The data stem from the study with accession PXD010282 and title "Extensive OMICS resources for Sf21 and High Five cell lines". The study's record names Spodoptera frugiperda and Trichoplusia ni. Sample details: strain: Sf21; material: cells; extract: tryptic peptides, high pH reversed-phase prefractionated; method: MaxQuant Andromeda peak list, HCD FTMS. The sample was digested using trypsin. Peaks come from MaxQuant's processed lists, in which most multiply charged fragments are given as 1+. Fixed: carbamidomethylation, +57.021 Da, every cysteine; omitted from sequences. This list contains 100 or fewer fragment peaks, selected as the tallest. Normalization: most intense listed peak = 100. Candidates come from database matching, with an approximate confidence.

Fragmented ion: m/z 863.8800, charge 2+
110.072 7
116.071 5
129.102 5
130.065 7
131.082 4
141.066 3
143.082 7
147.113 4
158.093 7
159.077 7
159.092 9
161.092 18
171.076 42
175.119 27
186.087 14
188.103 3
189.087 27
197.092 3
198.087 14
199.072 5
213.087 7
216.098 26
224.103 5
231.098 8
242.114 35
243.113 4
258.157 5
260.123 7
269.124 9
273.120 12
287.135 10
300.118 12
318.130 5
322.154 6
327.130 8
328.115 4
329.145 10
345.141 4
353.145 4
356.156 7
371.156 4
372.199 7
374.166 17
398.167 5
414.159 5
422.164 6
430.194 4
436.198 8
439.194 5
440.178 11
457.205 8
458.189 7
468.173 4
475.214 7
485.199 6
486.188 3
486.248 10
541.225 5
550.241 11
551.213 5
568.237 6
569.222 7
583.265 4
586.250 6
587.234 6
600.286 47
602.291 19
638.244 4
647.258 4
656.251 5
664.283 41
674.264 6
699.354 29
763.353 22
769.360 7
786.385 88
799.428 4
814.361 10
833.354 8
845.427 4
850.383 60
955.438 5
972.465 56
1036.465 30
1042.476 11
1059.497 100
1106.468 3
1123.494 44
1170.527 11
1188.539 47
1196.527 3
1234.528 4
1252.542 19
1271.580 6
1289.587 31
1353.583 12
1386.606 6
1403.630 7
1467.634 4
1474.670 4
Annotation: 175.12: y1, 322.15: y2, 436.20: y3, 550.24: y4, 664.28: y5, 763.35: y6, 850.38: y7, 1036.47: y8, 1123.49: y9, 1252.54: y10, 1353.58: y11, 1467.63: y12, 189.09: b2, 260.12: b3, 374.17: b4, 475.21: b5, 158.09: y1-NH3, 258.16: y2-CH4SO, 372.20: y3-CH4SO, 600.29: y5-CH4SO, 647.26: y5-NH3, 699.35: y6-CH4SO, 786.39: y7-CH4SO, 833.35: y7-NH3, 972.47: y8-CH4SO, 1059.50: y9-CH4SO, 1106.47: y9-NH3, 1188.54: y10-CH4SO, 1234.53: y10-H2O, 1289.59: y11-CH4SO, 1403.63: y12-CH4SO, 1474.67: y13-CH4SO, 171.08: b2-H2O, 242.11: b3-H2O, 356.16: b4-H2O, 457.21: b5-H2O, 458.19: b5-NH3, 586.25: b6-H2O, 587.23: b6-NH3, 674.26: b7-NH3, 161.09: a2, 269.12: ANT-H2O internal, 273.12: SAN internal, 287.14: ANT internal, 300.12: TES-H2O internal, 318.13: TES internal, 327.13: NTE-H2O internal, 345.14: NTE internal, 159.09: imm(W)
Candidate sequences:
1. TSANTESWSVNNNM[Oxidation]R - 0.99
PTMs: oxidation on M14 | Elemental formula: C68H107N23O28S | Precursor mass error: +4.5 ppm | Bonds covered: 13 of 14 | Residues the ladder does not order: T1-S2